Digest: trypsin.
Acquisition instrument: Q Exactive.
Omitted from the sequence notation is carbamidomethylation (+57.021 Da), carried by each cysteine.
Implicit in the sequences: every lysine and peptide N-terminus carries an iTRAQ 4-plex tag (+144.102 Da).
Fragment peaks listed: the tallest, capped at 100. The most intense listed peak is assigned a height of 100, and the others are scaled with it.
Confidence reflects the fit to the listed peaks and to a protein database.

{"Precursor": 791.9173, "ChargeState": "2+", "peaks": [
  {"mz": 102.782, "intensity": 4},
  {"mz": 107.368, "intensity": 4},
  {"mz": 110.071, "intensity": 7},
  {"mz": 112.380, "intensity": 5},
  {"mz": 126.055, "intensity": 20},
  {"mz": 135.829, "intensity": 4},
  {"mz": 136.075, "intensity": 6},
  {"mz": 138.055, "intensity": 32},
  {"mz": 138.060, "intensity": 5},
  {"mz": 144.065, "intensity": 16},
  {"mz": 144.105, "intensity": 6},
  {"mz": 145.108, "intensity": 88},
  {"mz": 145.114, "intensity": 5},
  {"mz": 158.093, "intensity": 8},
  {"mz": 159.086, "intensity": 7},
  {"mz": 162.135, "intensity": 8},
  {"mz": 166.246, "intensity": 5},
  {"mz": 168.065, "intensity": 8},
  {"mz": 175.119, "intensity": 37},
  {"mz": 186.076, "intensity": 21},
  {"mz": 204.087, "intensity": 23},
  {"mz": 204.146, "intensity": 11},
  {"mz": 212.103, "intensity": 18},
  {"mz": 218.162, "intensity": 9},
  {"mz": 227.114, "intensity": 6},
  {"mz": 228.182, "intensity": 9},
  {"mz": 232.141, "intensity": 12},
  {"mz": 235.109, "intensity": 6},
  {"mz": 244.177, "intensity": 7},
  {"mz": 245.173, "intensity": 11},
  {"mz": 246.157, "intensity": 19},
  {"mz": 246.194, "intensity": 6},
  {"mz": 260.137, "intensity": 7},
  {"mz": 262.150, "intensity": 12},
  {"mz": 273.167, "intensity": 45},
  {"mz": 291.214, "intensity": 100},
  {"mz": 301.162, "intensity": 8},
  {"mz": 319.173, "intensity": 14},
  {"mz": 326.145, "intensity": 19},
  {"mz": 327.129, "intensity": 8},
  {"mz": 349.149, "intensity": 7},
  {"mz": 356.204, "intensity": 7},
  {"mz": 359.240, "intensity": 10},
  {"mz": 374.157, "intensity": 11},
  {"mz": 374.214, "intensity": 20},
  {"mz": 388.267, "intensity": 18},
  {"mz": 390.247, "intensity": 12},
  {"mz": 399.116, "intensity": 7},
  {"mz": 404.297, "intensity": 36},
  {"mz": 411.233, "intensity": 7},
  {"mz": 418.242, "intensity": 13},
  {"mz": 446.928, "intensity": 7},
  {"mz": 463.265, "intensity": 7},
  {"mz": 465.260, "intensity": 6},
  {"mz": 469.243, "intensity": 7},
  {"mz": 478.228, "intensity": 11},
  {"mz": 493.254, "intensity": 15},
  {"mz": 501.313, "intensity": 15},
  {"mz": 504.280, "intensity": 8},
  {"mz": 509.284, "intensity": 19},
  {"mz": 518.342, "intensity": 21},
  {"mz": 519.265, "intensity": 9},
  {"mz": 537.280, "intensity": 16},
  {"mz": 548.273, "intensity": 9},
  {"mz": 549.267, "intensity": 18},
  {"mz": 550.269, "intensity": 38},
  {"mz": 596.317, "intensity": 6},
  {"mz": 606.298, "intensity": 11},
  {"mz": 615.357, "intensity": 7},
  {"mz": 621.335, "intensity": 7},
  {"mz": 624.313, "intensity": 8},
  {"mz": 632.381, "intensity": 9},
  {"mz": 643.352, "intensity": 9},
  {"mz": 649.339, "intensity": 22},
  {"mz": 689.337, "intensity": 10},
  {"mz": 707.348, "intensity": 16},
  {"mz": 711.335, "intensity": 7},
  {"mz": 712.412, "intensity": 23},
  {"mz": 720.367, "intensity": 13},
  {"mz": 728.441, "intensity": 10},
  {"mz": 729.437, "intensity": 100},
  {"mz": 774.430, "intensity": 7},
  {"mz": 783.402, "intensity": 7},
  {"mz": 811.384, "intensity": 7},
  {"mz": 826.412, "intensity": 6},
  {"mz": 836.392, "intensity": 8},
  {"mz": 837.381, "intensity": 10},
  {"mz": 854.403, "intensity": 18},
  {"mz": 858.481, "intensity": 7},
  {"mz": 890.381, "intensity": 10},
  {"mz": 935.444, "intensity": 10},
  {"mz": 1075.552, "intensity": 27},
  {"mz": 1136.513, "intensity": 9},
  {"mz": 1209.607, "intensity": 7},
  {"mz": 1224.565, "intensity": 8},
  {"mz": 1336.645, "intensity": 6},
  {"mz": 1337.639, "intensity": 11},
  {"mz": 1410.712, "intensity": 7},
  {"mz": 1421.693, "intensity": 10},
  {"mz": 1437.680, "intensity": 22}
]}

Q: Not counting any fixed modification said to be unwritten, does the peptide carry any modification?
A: Negative.

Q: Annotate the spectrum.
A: y5 at 729.437; y1 at 291.214; intact tag at 145.108; b1 at 273.167; y2 at 404.297; y5-NH3 at 712.412; y3 at 518.342; b2 at 374.214; a3 at 509.284; internal-PNN at 326.145; b6 at 854.403; b3 at 537.280; b5-H2O at 707.348; y3-NH3 at 501.313; a1 at 245.173; b4-H2O at 606.298; b6-NH3 at 837.381; b3-H2O at 519.265; y4 at 632.381; b4 at 624.313; b6-H2O at 836.392; y9 at 1209.607; b2-H2O at 356.204; y4-NH3 at 615.357; p-NH3(2+) at 783.402; y6 at 858.481; imm Y at 136.075; y9-H2O(2+) at 596.317

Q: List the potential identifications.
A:
1) QTYSTEPNNLK: high, 99%